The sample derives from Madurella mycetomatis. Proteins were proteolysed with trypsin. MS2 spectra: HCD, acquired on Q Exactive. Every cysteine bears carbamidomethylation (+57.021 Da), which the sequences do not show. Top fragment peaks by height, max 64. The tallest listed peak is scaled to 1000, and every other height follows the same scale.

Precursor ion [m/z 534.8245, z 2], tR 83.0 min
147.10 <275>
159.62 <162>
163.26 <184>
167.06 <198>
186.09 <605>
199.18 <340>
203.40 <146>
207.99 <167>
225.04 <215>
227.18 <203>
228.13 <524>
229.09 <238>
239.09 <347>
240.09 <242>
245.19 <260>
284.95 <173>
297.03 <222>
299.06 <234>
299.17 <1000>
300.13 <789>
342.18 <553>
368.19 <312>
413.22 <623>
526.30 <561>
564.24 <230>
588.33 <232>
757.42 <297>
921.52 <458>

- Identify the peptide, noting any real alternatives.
  INNALGQLLL (0.99)

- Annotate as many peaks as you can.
  245.19 = y2, 228.13 = b2, 342.18 = b3, 413.22 = b4, 526.30 = b5, 227.18 = y2-H2O, 299.17 = internal NAL, 300.13 = internal NNA

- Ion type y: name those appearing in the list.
  y2.

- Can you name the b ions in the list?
  b2, b3, b4 and b5.

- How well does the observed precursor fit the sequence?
  Computed m/z 534.8242, giving +0.5 ppm error.